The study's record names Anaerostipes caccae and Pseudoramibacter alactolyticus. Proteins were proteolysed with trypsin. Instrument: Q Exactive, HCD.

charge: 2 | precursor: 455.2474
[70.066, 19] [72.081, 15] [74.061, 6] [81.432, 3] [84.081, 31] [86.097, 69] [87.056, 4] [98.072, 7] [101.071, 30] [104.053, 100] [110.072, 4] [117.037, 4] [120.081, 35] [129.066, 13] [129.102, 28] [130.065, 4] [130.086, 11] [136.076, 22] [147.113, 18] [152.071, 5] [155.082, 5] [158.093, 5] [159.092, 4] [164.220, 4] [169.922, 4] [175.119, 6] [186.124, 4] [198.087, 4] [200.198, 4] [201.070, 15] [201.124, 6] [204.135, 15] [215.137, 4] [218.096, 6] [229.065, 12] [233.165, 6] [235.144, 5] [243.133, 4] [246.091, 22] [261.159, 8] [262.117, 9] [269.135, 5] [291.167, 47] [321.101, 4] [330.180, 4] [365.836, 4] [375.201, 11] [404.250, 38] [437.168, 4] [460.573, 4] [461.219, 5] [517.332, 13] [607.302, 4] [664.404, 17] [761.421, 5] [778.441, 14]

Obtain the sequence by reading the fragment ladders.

The precursor m/z of 455.2474 at charge 2+ translates to a neutral mass of 908.480 Da.

We read the y series from the C-terminus, starting from water plus a proton (19.018):
y1 147.113: +128.095 = K
y2 204.135: +57.022 = G
y3 291.167: +87.032 = S
y4 404.250: +113.083 = L/I
y5 517.332: +113.082 = L/I
y6 664.404: +147.072 = F
y7 778.441: +114.037 = N
MH+ - last y ion: 131.05 = M

MNFIISGK matches; calculated mass 908.479 Da. The ladders do not distinguish L from I.

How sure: 99%
Marked peaks:
- 147.113: y1 +K
- 204.135: y2 +G
- 291.167: y3 +S
- 404.250: y4 +I
- 517.332: y5 +I
- 664.404: y6 +F
- 778.441: y7 +N
- 246.091: b2 +MN
- 129.102: y1-H2O
- 130.086: y1-NH3
- 186.124: y2-H2O
- 761.421: y7-NH3
- 229.065: b2-NH3
- 218.096: a2
- 201.124: internal IS
- 233.165: internal FI-CO
- 261.159: internal FI
- 262.117: internal NF
- 375.201: internal NFI
- 84.081: imm. K-NH3
- 86.097: imm. L/I
- 87.056: imm. N
- 104.053: imm. M
- 120.081: imm. F